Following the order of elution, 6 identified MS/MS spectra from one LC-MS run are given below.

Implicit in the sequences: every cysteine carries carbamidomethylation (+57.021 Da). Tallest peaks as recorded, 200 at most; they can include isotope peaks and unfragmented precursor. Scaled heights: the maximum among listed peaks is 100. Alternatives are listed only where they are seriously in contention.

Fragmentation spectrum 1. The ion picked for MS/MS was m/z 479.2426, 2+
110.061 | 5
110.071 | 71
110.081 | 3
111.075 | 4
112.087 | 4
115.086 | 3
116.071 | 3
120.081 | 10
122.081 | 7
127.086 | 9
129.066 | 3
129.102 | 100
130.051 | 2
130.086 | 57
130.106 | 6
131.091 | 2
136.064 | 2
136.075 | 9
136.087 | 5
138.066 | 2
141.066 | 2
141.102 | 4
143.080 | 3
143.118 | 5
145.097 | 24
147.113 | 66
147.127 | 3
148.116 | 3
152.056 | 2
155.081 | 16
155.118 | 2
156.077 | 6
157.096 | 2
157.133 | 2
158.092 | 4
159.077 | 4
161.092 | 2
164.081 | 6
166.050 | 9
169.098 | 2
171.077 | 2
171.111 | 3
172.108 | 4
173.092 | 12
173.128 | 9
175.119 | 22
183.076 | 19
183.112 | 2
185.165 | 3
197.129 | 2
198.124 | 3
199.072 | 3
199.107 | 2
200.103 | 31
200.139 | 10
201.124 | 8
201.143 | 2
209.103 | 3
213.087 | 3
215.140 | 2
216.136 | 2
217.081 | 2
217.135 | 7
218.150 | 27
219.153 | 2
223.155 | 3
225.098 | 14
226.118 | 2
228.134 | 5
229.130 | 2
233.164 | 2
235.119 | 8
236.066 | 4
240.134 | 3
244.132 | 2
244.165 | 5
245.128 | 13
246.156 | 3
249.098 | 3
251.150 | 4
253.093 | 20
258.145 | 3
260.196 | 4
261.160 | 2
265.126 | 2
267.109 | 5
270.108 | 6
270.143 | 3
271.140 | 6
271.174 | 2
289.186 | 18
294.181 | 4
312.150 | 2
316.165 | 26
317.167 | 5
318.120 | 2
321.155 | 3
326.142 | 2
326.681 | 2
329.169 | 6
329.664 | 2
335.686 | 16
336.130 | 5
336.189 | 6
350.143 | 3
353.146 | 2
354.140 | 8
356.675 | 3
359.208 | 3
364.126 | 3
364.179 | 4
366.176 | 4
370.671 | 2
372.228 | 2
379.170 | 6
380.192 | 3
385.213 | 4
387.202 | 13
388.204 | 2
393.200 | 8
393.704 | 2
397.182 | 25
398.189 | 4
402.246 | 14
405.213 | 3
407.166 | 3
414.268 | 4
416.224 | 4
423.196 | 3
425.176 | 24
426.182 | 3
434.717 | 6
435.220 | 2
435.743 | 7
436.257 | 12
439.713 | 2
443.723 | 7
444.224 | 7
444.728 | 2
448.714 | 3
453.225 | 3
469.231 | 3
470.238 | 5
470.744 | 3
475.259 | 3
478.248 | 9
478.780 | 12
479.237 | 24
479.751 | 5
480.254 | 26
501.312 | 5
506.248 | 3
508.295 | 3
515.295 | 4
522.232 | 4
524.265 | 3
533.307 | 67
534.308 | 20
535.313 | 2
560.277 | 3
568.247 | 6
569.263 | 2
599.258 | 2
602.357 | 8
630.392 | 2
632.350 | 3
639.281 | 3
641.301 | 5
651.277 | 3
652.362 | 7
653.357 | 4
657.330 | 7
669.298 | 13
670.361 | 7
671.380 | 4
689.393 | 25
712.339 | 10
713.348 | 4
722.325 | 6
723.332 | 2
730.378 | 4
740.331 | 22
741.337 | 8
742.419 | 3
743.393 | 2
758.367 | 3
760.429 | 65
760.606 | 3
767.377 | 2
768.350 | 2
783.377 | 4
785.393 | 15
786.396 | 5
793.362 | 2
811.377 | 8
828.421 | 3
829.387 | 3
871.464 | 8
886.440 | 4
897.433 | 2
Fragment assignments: 129.102 = y(1)-H2O; 110.071 = immonium H; 533.307 = y(5); 147.113 = y(1); 130.086 = y(1)-NH3; 218.150 = y(2); 316.165 = PFA internal; 397.182 = b(8)-H2O++; 425.176 = b(4); 145.097 = a(2); 740.331 = b(7); 253.093 = DH internal; 534.308 = y(5) isotope; 289.186 = y(3); 335.686 = y(6)++; 155.081 = b(2)-H2O; 785.393 = y(7); 225.098 = DH-CO internal; 669.298 = b(6); 245.128 = PF internal; 387.202 = PFAA internal; 436.257 = y(4); 173.092 = b(2); 712.339 = a(7); 200.139 = y(2)-H2O; 120.081 = immonium F; 354.140 = TDH internal; 741.337 = b(7) isotope; 811.377 = b(8); 393.200 = y(7)++; 235.119 = HP internal; 201.124 = y(2)-NH3; 217.135 = PF-CO internal; 444.224 = y(8)++ isotope; 670.361 = y(6); 443.723 = y(8)++; 270.108 = b(3)-H2O; 130.106 = y(1)-H2O isotope; 434.717 = y(8)-H2O++; 336.189 = y(6)++ isotope; 722.325 = b(7)-H2O; 317.167 = PFA internal isotope; 786.396 = y(7) isotope; 336.130 = TDH-H2O internal; 641.301 = a(6); 470.238 = parent-H2O++; 713.348 = a(7) isotope; 522.232 = b(5); 783.377 = a(8); 111.075 = immonium H isotope; 886.440 = y(8); 407.166 = b(4)-H2O; 115.086 = AA-CO internal; 426.182 = b(4) isotope; 453.225 = HPFA internal; 199.072 = TD-H2O internal; 148.116 = y(1) isotope; 350.143 = DHP internal; 143.080 = AA internal; 535.313 = y(5) 2nd isotope; 723.332 = b(7)-H2O isotope; 767.377 = y(7)-H2O; 219.153 = y(2) isotope; 131.091 = y(1)-NH3 isotope; 444.728 = y(8)++ 2nd isotope; 388.204 = PFAA internal isotope; 370.671 = b(7)++; 435.220 = y(8)-H2O++ isotope; 217.081 = TD internal; 393.704 = y(7)++ isotope; 793.362 = b(8)-H2O; 201.143 = y(2)-H2O isotope; 271.174 = y(3)-H2O
First choice: ATDHPFAAK
ID confidence: high, 99%
Mass error: -1.0 ppm | Precursor neutral mass: 956.471 Da

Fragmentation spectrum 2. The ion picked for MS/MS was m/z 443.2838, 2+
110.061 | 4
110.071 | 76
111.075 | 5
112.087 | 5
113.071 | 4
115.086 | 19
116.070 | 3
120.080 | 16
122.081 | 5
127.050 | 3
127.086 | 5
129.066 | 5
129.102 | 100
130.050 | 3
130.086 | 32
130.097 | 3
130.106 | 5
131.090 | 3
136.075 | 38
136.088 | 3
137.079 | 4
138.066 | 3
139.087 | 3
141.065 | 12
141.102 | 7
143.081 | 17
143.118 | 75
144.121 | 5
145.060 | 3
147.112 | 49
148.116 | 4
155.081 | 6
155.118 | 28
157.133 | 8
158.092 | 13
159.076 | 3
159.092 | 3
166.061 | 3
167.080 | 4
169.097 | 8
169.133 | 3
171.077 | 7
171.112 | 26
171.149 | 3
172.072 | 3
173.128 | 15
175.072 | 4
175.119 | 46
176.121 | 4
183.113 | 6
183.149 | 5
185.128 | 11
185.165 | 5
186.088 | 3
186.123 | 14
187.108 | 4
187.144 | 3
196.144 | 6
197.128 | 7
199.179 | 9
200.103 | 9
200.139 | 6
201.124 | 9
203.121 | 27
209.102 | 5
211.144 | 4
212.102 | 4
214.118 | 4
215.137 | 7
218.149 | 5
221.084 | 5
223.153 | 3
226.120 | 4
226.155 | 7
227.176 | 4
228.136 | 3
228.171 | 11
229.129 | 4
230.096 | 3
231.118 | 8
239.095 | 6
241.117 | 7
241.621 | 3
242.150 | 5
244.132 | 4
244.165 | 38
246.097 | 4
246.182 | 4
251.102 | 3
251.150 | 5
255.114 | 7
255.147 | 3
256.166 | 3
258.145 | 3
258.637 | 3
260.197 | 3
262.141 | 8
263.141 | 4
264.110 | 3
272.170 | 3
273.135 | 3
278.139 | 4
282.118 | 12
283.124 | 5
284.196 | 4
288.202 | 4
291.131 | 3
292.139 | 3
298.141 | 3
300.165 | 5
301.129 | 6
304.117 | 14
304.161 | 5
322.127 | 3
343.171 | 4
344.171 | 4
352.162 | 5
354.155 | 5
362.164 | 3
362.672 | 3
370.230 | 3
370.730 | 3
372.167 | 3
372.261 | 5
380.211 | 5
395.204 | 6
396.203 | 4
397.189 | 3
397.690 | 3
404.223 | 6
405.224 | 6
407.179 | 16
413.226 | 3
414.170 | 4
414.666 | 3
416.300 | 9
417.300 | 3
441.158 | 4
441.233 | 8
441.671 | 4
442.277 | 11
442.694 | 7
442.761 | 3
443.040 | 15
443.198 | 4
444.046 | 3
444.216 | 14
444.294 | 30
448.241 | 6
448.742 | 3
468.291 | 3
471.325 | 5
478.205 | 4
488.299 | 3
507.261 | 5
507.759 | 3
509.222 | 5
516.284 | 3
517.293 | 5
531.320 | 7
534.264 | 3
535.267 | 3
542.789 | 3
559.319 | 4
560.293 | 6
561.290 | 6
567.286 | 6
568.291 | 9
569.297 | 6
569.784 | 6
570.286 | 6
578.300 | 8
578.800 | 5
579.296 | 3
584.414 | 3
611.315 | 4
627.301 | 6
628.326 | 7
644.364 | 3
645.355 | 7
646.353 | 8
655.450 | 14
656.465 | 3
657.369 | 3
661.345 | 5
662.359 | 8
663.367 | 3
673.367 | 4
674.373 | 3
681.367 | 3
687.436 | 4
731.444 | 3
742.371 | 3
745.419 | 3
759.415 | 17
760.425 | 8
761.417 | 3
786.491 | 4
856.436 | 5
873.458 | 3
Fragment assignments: 129.102 = y(1)-H2O; 147.112 = y(1); 244.165 = y(2); 130.086 = y(1)-NH3; 203.121 = a(2); 655.450 = y(6); 231.118 = b(2); 226.155 = y(2)-H2O; 372.261 = y(3); 471.325 = y(4); 284.196 = y(5)-NH3++; 786.491 = y(7); 148.116 = y(1) isotope; 370.230 = b(7)++; 584.414 = y(5); 370.730 = b(7)++ isotope; 131.090 = y(1)-NH3 isotope
First choice: VMAIVKPK
ID confidence: high, 98%
Mass error: +1.5 ppm | Precursor neutral mass: 884.553 Da

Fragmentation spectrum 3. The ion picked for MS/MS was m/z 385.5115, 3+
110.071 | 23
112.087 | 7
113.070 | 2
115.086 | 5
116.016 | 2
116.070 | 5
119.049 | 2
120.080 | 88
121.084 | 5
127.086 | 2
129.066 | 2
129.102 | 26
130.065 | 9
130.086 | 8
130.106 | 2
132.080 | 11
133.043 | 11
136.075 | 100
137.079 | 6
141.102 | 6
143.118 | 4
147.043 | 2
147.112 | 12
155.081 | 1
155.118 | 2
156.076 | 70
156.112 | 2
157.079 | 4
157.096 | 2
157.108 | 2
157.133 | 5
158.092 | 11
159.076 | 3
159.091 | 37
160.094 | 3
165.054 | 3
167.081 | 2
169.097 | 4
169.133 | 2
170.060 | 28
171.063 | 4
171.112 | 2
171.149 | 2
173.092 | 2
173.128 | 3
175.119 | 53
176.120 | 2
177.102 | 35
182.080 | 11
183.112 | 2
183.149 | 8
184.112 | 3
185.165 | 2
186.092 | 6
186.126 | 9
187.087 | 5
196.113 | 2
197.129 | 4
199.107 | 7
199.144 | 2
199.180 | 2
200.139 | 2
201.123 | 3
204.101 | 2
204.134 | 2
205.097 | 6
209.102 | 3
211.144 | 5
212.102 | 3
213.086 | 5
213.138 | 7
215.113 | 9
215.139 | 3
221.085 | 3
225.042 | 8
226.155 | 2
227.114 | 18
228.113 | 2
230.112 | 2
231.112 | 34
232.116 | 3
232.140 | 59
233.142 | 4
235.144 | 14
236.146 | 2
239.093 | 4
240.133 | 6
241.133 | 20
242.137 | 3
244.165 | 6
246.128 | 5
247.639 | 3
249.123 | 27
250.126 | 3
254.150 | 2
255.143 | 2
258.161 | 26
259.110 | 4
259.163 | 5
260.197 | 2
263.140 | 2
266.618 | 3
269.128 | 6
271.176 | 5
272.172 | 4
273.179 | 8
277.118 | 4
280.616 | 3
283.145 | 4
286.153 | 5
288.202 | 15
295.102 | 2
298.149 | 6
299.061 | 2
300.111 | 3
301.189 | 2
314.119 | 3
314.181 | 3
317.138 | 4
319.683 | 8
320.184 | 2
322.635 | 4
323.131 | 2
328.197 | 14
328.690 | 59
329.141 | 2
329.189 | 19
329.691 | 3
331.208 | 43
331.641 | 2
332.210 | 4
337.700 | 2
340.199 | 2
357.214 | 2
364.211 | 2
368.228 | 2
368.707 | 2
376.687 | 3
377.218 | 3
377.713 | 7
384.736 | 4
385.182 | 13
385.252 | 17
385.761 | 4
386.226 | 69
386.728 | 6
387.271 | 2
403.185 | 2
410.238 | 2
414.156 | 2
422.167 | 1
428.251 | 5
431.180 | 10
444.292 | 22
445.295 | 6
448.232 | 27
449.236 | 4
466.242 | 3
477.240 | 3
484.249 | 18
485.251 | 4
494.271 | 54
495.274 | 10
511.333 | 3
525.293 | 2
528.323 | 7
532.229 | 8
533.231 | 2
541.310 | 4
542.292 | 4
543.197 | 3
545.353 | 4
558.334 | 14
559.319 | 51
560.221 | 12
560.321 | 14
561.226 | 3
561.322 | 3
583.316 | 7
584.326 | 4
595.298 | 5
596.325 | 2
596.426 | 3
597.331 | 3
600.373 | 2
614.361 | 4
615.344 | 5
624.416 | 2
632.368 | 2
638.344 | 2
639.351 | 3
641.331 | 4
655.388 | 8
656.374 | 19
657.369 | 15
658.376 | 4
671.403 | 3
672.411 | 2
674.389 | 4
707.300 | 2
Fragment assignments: 120.080 = immonium F; 175.119 = y(1); 448.232 = y(3); 288.202 = y(2); 560.221 = b(4); 133.043 = a(1); 158.092 = y(1)-NH3; 431.180 = b(3); 532.229 = a(4); 112.087 = immonium R-NH3; 298.149 = y(4)++; 595.298 = y(4); 121.084 = immonium F isotope; 271.176 = y(2)-NH3; 449.236 = y(3) isotope; 317.138 = b(2); 561.226 = b(4) isotope; 159.076 = b(2)++; 300.111 = b(2)-NH3; 280.616 = b(4)++; 543.197 = b(4)-NH3; 707.300 = b(5); 157.108 = y(1)-H2O; 403.185 = a(3); 533.231 = a(4) isotope; 176.120 = y(1) isotope; 414.156 = b(3)-NH3
First choice: CRNEFCLR
ID confidence: high, 99%
Mass error: +0.5 ppm | Precursor neutral mass: 1153.513 Da

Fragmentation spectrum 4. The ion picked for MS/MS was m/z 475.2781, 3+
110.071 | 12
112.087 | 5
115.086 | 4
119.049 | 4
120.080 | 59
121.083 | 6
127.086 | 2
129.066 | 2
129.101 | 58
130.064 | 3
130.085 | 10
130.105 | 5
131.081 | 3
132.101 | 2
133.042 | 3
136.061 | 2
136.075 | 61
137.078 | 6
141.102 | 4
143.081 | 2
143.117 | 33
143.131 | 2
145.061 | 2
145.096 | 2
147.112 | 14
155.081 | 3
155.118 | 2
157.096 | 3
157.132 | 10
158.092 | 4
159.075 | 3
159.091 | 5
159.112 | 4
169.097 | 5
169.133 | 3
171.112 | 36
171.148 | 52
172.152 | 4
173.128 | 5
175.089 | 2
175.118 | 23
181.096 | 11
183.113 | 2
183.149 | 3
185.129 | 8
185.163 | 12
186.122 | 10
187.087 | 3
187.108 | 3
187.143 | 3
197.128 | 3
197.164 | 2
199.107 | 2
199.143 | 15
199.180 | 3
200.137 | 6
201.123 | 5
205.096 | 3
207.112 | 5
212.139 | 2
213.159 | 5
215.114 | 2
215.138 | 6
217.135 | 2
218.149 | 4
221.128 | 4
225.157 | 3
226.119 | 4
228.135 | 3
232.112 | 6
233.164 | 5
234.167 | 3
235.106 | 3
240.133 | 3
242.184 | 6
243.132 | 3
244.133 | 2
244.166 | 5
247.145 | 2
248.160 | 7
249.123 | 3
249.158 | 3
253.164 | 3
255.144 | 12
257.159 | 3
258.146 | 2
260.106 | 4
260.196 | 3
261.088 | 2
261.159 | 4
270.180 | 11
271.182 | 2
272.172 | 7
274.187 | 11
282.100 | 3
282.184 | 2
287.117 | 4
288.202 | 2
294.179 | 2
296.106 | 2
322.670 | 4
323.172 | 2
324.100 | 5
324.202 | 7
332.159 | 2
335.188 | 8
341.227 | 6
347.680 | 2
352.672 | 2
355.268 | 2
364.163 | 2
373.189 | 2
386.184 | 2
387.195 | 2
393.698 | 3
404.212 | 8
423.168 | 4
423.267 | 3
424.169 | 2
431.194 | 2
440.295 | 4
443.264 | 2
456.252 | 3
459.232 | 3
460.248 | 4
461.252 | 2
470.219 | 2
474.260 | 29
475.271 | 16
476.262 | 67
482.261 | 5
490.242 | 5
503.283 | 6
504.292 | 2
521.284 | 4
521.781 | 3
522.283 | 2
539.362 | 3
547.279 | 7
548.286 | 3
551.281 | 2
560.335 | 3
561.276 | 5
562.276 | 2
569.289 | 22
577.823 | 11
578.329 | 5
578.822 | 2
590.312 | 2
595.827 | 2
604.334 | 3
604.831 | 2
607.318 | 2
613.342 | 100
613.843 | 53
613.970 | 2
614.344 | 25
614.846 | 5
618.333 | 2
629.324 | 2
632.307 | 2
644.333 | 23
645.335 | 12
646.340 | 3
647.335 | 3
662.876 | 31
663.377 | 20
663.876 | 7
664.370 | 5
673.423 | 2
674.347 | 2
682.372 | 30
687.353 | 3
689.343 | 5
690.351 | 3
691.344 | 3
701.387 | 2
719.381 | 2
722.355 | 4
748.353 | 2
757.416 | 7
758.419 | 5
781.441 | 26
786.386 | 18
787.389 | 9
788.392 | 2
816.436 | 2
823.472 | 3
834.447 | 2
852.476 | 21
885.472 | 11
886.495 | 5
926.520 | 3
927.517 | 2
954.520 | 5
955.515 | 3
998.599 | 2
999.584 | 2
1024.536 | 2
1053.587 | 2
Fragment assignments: 613.342 = y(12)++; 613.843 = y(12)++ isotope; 171.148 = a(2); 662.876 = y(13)++; 614.344 = y(12)++ 2nd isotope; 175.118 = y(1); 663.377 = y(13)++ isotope; 786.386 = y(8); 199.143 = b(2); 255.144 = y(2)-NH3; 577.823 = y(11)++; 270.180 = b(3); 787.389 = y(8) isotope; 663.876 = y(13)++ 2nd isotope; 272.172 = y(2); 242.184 = a(3); 341.227 = ALR internal; 112.087 = immonium R-NH3; 578.329 = y(11)++ isotope; 614.846 = y(12)++ 3rd isotope; 689.343 = y(7); 490.242 = y(4); 561.276 = y(5); 521.284 = y(10)++; 172.152 = a(2) isotope; 226.119 = PGA internal; 158.092 = y(1)-NH3; 440.295 = VALR internal; 604.334 = y(12)-H2O++; 690.351 = y(7) isotope; 539.362 = b(5); 393.698 = y(8)++; 521.781 = y(10)++ isotope; 423.267 = b(9)-H2O++; 788.392 = y(8) 2nd isotope; 271.182 = b(3) isotope; 632.307 = y(6); 386.184 = y(3)-NH3; 604.831 = y(12)-H2O++ isotope; 522.283 = y(10)++ 2nd isotope; 1024.536 = y(10)-NH3; 562.276 = y(5) isotope
First choice: VVALRVPGAASMPR
ID confidence: high, 99%
Mass error: -0.3 ppm | Precursor neutral mass: 1422.812 Da
Likely interfering peptide: YCVIKLPSGEVR (3+), giving 274.187 = y(2); 324.100 = b(2); 423.168 = b(3); 460.248 = y(4); 547.279 = y(5); 644.333 = y(6); 757.416 = y(7); 998.599 = y(9)

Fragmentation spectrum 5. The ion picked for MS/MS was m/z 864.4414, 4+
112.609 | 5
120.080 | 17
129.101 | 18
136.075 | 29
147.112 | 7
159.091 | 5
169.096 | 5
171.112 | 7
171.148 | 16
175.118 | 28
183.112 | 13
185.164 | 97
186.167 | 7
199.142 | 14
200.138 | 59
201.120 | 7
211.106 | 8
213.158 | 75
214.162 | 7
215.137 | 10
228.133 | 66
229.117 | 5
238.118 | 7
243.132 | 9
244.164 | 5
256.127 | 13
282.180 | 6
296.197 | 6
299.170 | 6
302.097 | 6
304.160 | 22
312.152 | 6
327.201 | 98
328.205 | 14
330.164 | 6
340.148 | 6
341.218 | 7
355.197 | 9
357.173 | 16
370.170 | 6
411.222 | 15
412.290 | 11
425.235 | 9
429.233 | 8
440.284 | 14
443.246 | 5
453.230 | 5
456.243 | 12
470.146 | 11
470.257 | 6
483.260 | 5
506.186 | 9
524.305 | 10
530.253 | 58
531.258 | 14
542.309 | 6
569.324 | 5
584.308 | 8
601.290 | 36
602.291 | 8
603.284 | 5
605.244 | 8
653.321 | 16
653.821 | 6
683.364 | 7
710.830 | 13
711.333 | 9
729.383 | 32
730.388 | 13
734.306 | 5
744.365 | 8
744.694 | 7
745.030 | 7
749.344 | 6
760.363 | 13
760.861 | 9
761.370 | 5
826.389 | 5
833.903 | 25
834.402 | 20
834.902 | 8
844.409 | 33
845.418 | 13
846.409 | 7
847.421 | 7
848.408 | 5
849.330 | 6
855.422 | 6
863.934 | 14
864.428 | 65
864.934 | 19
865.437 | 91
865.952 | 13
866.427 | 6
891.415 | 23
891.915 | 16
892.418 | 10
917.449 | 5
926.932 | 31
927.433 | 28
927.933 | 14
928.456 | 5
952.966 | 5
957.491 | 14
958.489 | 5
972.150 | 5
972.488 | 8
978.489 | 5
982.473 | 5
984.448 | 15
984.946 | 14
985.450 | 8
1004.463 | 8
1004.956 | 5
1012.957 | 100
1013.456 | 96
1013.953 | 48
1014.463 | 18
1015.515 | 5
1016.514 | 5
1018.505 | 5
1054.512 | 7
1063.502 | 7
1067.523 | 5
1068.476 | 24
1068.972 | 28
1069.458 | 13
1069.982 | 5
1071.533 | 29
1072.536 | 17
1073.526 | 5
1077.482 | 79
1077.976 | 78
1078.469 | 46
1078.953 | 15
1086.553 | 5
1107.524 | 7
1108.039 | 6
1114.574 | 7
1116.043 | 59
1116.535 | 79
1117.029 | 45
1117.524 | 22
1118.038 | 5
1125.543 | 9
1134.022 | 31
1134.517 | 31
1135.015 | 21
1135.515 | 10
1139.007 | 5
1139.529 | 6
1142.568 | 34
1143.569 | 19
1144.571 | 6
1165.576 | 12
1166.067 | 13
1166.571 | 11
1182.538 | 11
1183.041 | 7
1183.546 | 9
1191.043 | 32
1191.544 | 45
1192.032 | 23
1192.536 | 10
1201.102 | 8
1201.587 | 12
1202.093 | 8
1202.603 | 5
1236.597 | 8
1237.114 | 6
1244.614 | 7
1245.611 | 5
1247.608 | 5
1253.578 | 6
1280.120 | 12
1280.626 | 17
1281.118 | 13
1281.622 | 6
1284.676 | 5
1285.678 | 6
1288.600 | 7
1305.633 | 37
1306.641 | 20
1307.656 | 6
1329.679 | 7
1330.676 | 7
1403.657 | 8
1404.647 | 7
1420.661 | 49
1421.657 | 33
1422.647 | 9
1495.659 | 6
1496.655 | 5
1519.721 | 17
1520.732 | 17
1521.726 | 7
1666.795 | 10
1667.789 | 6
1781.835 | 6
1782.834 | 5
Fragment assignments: 1116.535 = y(21)++ isotope; 1116.043 = y(21)++; 1117.029 = y(21)++ 2nd isotope; 175.118 = y(1); 1117.524 = y(21)++ 3rd isotope; 1280.626 = y(25)++ isotope; 171.148 = a(2); 411.222 = b(4)-H2O; 199.142 = b(2); 1281.118 = y(25)++ 2nd isotope; 1280.120 = y(25)++; 1165.576 = y(22)++; 524.305 = b(5)-H2O; 744.365 = y(21)+++; 429.233 = b(4); 1236.597 = y(24)++; 1201.102 = y(23)++; 745.030 = y(21)+++ 2nd isotope; 1107.524 = y(21)-NH3++; 1329.679 = y(26)++; 744.694 = y(21)+++ isotope; 1063.502 = y(10); 749.344 = y(7); 1281.622 = y(25)++ 3rd isotope; 542.309 = b(5); 1067.523 = y(20)++; 952.966 = y(18)++; 917.449 = y(17)++
First choice: VVETLPSAVSAAVPTQALAEEAEKKADAEESSAR
ID confidence: fairly high, 90%
Mass error: -3.2 ppm | Precursor neutral mass: 3453.736 Da

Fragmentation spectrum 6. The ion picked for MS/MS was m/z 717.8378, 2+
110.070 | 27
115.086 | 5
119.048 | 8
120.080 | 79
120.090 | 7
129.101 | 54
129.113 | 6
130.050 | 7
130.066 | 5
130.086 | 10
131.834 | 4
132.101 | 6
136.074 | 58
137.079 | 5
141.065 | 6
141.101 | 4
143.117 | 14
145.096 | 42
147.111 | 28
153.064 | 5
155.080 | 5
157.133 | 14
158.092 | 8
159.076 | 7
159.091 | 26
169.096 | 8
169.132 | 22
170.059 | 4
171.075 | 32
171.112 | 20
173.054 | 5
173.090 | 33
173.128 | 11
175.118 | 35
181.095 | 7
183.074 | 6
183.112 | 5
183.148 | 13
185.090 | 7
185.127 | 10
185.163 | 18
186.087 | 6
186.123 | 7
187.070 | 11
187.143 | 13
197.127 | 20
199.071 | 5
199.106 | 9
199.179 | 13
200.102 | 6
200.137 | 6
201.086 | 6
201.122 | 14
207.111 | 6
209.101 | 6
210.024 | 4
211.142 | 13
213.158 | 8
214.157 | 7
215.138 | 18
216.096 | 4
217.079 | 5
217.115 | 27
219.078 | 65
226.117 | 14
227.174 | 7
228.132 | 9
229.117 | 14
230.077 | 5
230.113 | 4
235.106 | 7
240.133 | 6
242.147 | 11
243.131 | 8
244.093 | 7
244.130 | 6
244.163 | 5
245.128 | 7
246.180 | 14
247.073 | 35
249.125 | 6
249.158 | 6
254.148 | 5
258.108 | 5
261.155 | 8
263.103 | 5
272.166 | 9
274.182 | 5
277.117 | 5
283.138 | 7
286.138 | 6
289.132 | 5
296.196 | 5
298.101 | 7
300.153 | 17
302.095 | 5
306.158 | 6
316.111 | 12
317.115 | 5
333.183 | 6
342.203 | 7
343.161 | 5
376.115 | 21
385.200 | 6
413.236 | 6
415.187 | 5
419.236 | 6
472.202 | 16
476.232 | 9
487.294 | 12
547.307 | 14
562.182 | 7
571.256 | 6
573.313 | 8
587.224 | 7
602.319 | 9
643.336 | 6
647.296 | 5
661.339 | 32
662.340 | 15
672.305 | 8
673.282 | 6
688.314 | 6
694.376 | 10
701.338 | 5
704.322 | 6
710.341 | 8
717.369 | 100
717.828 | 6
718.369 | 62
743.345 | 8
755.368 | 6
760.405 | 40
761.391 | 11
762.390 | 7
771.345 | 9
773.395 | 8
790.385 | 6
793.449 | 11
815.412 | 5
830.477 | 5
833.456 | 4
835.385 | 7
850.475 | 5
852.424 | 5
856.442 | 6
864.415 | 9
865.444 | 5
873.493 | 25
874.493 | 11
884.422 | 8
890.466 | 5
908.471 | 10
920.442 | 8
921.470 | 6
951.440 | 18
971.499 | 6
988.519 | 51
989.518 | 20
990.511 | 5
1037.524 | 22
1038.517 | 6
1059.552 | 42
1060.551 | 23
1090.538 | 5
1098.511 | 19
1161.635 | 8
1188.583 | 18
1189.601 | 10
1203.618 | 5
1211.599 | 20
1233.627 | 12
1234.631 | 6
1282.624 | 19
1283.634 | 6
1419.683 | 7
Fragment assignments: 219.078 = a(2); 988.519 = y(8); 1059.552 = y(9); 760.405 = y(6); 247.073 = b(2); 175.118 = y(1); 661.339 = y(5); 873.493 = y(7); 1060.551 = y(9) isotope; 376.115 = b(3); 989.518 = y(8) isotope; 1188.583 = y(10); 300.153 = ADL internal; 662.340 = y(5) isotope; 547.307 = y(4); 316.111 = EAD internal; 874.493 = y(7) isotope; 158.092 = y(1)-NH3; 298.101 = EAD-H2O internal; 562.182 = b(5); 419.236 = y(3); 129.113 = immonium R; 971.499 = y(8)-NH3; 306.158 = y(2); 289.132 = y(2)-NH3; 317.115 = EAD internal isotope
First choice: DMEADLVNQLMR
ID confidence: high, 99%
Mass error: -2.3 ppm | Precursor neutral mass: 1433.661 Da
Likely interfering peptide: TALGNDYHALFSFDDALAGR (3+), giving 173.090 = b(2); 487.294 = y(5); 602.319 = y(6); 864.415 = y(8); 1098.511 = y(10); 1211.599 = y(11); 1419.683 = y(13)

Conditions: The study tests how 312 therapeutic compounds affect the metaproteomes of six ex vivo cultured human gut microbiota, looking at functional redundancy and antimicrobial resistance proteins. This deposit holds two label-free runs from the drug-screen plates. Conditions of this sample: organism: human gut metagenome; material: feces (ex vivo cultured gut microbiota). The digestion used trypsin. Mass spectrometer: Orbitrap Exploris 480. Fragmentation method: HCD.